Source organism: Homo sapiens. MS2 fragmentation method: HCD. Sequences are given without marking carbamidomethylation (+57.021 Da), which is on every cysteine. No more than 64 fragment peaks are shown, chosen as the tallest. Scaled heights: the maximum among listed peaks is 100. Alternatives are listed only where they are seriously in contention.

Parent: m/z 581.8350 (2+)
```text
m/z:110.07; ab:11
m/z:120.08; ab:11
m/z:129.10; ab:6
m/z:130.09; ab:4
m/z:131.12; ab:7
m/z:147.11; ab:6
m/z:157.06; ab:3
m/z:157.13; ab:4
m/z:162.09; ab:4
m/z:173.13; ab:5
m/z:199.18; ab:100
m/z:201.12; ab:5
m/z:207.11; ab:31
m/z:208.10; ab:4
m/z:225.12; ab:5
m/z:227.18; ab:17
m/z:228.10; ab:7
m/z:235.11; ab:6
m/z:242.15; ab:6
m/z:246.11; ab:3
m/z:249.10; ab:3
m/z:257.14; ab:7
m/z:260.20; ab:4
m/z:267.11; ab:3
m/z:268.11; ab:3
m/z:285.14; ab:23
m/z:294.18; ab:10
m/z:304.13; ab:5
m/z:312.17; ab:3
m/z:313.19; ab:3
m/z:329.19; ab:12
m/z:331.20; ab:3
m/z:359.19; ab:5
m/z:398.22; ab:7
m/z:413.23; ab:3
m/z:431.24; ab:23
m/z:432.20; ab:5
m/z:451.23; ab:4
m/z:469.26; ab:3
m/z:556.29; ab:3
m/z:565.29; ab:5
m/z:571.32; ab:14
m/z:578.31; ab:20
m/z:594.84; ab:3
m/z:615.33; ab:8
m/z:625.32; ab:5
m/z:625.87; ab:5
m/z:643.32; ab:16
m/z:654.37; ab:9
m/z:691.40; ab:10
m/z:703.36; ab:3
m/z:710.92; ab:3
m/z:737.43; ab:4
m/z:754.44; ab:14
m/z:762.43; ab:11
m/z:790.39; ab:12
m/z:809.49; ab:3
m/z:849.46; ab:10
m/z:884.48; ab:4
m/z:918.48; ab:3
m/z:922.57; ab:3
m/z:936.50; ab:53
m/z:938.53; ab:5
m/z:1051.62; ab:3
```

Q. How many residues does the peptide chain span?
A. The peptide is 10 residues long.

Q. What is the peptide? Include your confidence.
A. {"LISSAIFHFK": 0.99}

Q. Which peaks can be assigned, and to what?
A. a2 199.18, y8 936.50, int(FH) 285.14, y3 431.24, y4 578.31, b2 227.18, immonium H 110.07, y6 762.43, immonium F 120.08, y2 294.18, y7 849.46, y5 691.40, int(IFH) 398.22, int(SSA-18) 228.10, int(FH-28) 257.14, y1-18 129.10, y1 147.11, int(IS-28) 173.13, int(IS) 201.12, int(ISSA) 359.19, y1-17 130.09, int(SSA) 246.11, int(AIFH) 469.26, y3-18 413.23, y8-18 918.48

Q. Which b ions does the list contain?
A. b2.